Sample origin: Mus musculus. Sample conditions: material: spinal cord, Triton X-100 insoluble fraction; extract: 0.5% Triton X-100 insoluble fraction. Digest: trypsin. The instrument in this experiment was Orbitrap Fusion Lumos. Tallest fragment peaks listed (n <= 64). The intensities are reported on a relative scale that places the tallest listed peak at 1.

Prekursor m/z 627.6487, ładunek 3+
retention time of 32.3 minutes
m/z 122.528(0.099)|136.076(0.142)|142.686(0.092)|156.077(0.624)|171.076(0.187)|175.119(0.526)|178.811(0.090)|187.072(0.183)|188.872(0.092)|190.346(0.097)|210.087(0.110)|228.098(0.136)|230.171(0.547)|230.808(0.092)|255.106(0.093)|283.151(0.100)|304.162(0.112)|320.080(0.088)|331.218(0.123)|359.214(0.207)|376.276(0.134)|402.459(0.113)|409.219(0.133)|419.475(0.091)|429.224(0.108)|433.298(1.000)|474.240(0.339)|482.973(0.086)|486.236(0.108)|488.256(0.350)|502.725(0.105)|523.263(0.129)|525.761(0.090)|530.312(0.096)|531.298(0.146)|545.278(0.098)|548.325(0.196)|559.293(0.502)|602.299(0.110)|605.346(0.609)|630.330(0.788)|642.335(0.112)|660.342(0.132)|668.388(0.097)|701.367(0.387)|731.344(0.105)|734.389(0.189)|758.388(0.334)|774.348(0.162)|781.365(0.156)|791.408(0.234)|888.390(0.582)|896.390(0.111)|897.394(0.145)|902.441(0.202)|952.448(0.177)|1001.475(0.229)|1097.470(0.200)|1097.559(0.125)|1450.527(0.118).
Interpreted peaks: int. GE = 187.072, intact tag = 230.171, a_1 = 331.218, b_1 = 359.214, y_1 = 376.276, y_2 = 433.298, b_2 = 488.256, y_3-H2O = 530.312, a_3 = 531.298, y_3 = 548.325, b_3 = 559.293, y_4 = 605.346, b_4 = 630.330, b_5 = 701.367, y_5 = 734.389, b_6 = 758.388, y_6 = 791.408, b_8 = 902.441
Sequences that fit:
* (tmt)-EEAAAGSGSTGEGDGK(tmt) (99%)
Elemental formula: C70[13C]8H127N19[15N]2O32; Intensity explained: 48%; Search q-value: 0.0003; From protein: 26S proteasome non-ATPase regulatory subunit 3 (Psmd3, P14685); Position in protein: 37-52; Species: Mus musculus; Precursor neutral mass: 1879.924 Da